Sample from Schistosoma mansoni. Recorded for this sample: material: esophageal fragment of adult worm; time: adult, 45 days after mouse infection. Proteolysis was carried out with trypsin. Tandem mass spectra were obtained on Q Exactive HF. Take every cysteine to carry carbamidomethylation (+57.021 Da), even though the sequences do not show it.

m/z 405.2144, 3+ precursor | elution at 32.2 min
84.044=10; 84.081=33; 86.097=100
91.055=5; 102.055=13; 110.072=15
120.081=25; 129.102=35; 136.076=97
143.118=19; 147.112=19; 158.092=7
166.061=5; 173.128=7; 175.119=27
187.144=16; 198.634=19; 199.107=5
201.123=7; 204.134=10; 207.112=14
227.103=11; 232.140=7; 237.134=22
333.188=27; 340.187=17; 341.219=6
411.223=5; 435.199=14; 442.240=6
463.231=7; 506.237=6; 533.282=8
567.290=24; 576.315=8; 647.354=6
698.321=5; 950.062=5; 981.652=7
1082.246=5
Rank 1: VHPELAYATGR
Confidence: 0.99
Alternatives: none found
Chemical formula: C54H84N16O16; Calculated monoisotopic mass: 1212.6251 Da; Observed mass: 1212.621 Da
Assigned peaks:
ion	m/z
y1	175.119
y2	232.140
y3	333.188
y5	567.290
b2	237.134
b4	463.231
b5	576.315
b6	647.354
y1-NH3	158.092
internal-PE-CO	199.107
internal-PE	227.103
internal-PEL	340.187
internal-PELA	411.223
immonium E-H2O	84.044
immonium L/I	86.097
immonium E	102.055
immonium H	110.072
immonium Y	136.076